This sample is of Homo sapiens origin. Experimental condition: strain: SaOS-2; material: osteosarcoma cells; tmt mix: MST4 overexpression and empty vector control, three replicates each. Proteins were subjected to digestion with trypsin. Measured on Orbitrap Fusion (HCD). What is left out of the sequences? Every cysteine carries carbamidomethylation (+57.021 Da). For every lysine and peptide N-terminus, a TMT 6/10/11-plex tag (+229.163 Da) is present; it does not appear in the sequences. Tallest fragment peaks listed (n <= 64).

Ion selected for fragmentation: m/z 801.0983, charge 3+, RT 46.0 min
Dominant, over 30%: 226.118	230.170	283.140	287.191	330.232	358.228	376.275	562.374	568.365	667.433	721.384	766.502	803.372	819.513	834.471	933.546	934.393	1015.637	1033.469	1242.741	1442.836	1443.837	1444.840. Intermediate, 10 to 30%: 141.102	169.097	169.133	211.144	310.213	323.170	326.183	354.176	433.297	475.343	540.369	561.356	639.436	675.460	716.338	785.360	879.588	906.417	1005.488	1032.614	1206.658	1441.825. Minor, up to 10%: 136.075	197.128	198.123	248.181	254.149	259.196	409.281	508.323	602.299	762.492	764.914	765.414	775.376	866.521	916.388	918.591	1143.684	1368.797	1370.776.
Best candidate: ENENSMVPQGAPVGSLSVK
How sure: 99%
Mods: only the fixed ones
Precursor mass error: +0.3 ppm
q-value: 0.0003
Organism: Homo sapiens
Measured neutral mass: 2400.273 Da
Order not shown by the fragments: E1-E3, M6-V7, P8-Q9, G10-A11
Fragment matches: 226.118 int GAP | 230.170 tag ion | 254.149 int PVG | 283.140 int PQG | 354.176 int PQGA | 376.275 y1+ | 475.343 y2+ | 508.323 y8++ | 562.374 y3+ | 602.299 b3+ | 675.460 y4+ | 716.338 b4+ | 762.492 y5+ | 775.376 a5+ | 785.360 b5-H2O+ | 803.372 b5+ | 819.513 y6+ | 834.471 y15-H2O++ | 916.388 b6-H2O+ | 918.591 y7+ | 1005.488 a7+ | 1015.637 y8+ | 1033.469 b7+ | 1143.684 y10+ | 1368.797 y12+